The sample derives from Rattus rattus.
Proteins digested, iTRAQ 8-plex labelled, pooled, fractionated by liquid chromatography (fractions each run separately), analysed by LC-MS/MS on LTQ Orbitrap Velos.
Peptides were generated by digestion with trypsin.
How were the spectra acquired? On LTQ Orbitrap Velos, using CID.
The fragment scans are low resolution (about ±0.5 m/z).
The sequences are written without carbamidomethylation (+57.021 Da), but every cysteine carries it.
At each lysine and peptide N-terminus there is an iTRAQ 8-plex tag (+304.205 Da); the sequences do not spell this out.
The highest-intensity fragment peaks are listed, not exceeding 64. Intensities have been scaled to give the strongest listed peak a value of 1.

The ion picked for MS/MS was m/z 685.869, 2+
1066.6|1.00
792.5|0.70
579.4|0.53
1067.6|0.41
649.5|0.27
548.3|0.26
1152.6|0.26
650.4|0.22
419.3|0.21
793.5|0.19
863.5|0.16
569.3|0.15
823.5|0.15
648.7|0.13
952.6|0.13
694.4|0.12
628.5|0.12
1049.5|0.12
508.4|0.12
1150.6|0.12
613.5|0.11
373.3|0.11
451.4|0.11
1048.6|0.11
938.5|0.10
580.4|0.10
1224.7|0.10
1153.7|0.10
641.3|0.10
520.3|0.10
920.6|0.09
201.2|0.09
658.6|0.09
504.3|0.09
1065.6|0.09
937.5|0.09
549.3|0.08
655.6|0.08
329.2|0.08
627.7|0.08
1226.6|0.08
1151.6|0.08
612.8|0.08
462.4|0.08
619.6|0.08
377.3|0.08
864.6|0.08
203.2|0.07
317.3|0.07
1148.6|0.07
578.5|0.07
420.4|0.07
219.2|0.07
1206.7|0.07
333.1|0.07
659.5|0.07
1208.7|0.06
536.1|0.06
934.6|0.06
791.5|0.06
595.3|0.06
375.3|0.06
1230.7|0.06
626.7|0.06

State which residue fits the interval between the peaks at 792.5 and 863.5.
Delta = 71.0; match: alanine (A) (residue mass 71.0).

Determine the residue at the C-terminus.
Lysine [K].

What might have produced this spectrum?
NEEDAGK (99%)

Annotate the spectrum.
419.3 → b1
420.4 → b1 iso1
451.4 → y1
508.4 → y2
520.3 → a2
548.3 → b2
549.3 → b2 iso1
579.4 → y3
580.4 → y3 iso1
649.5 → a3
694.4 → y4
792.5 → b4
793.5 → b4 iso1
823.5 → y5
863.5 → b5
864.6 → b5 iso1
920.6 → b6
934.6 → y6-H2O
952.6 → y6